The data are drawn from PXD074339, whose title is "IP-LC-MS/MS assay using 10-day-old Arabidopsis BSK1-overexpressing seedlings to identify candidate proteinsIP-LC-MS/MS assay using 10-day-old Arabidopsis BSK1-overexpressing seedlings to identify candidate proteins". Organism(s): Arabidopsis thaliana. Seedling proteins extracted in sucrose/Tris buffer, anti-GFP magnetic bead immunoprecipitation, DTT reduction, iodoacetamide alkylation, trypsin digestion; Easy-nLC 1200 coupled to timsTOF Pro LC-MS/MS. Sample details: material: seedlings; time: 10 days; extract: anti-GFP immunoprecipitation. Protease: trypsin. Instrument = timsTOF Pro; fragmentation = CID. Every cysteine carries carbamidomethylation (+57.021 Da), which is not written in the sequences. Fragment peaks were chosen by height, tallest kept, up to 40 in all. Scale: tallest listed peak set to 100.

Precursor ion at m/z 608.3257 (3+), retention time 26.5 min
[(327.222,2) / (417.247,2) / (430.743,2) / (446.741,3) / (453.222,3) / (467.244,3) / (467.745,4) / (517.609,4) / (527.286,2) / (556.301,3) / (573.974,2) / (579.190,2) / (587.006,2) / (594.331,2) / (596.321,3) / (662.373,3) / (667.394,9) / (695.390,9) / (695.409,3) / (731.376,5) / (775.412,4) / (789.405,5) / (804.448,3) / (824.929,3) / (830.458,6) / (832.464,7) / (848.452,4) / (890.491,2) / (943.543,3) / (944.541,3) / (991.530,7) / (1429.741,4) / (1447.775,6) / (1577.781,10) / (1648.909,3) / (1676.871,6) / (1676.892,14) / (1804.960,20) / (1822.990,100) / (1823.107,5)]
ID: GIRPDGVHTLDREMVK
Estimated confidence: probable, 90%
Precursor mass error: +1.8 ppm
Matched intensity: 24%
Residues whose order the peaks leave open: G1-R3, P4-G6, L10-D11, R12-M14
Marked peaks: b3 at 327.222; b9²⁺ at 467.244; b6 at 596.321; y5 at 662.373; a7 at 667.394; b7 at 695.390; b14²⁺ at 789.405; b8 at 832.464; y7 at 890.491; y8 at 991.530; b13-NH3 at 1429.741; b14 at 1577.781; b15 at 1676.871